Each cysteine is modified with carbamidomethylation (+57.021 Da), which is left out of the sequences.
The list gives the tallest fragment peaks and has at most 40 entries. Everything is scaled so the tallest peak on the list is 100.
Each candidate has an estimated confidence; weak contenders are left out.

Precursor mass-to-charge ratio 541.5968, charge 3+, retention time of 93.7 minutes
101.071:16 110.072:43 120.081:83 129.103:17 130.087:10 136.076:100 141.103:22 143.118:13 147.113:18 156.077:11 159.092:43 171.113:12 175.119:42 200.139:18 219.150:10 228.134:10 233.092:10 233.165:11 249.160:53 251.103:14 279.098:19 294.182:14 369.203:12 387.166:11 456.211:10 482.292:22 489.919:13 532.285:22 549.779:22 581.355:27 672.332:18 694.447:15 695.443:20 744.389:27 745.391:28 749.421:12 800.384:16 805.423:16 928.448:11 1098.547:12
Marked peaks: 175.119 y1 +R, 800.384 y6, 928.448 y7 +Q, 1098.547 y9 +GL, 549.779 y9++, 279.098 b2 +YD, 456.211 y7-NH3++, 251.103 a2, 143.118 internal-GL-CO, 171.113 internal-GL, 101.071 Q immonium, 110.072 H immonium, 120.081 F immonium, 136.076 Y immonium
Best match: YDFVGLQCQHVTR (prob. 90%)
PTMs: only the fixed ones
Calculated monoisotopic mass: 1621.7671 Da
Intensity explained: 46%
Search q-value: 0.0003
Measured neutral mass: 1621.769 Da

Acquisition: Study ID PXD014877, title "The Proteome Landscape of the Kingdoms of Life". Sample conditions: organism: Gallus gallus; fraction: high-pH fraction 7. Cleavage enzyme: trypsin. Run on Q Exactive, fragmented with HCD.